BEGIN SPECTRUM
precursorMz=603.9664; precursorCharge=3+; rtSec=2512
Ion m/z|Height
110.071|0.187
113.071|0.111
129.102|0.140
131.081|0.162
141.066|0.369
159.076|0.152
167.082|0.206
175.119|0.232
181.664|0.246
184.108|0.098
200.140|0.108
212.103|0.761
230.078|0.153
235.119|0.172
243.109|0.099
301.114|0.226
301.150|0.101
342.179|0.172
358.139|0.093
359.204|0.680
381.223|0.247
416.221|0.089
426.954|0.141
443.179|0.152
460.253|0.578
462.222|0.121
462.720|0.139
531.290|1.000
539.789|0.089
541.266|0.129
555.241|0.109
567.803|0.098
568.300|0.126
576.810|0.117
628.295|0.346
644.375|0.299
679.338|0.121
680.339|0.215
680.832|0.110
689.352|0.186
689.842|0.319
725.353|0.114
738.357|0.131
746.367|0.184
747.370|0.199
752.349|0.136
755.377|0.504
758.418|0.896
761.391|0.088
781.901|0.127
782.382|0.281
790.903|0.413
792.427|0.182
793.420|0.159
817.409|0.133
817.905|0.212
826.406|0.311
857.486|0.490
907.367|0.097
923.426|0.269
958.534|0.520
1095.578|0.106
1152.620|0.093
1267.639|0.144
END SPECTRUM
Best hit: GTAANQDGHTVNIATPSR
Confidence in the match: 99%
Competing matches: none
Formula: C73H120N26O28; Explained intensity: 69%; Backbone bonds with an ion: 14 of 17; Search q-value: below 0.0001; From protein: Mycocerosic acid synthase-like polyketide synthase (pks5, O53901); Protein positions: 276-293; Protein's organism: Mycobacterium tuberculosis; Precursor neutral mass: 1808.877 Da; Order taken from the database: G1-T2, N5-Q6, P16-S17
Explained peaks: {"110.07": "imm H", "131.08": "a2", "141.07": "b2-H2O", "159.08": "b2", "175.12": "y1", "212.10": "b3-H2O", "243.11": "int NQ", "301.11": "int QDG", "301.15": "b4", "342.18": "y3-NH3", "358.14": "int NQD", "359.20": "y3", "460.25": "y4", "531.29": "y5", "539.79": "y10-NH3 2+", "567.80": "y11-H2O 2+", "568.30": "y11-NH3 2+", "576.81": "y11 2+", "644.38": "y6", "689.35": "y13-H2O 2+", "689.84": "y13-NH3 2+", "746.37": "y14-H2O 2+", "755.38": "y14 2+", "758.42": "y7", "782.38": "y15-NH3 2+", "790.90": "y15 2+", "817.41": "y16-H2O 2+", "817.91": "y16-NH3 2+", "826.41": "y16 2+", "857.49": "y8", "958.53": "y9", "1095.58": "y10", "1152.62": "y11", "1267.64": "y12"}

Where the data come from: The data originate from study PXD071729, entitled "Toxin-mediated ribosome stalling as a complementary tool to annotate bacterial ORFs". Organism of origin: Mycobacterium tuberculosis H37Rv. Proteins were cut into peptides with trypsin. MS instrument: Orbitrap Eclipse.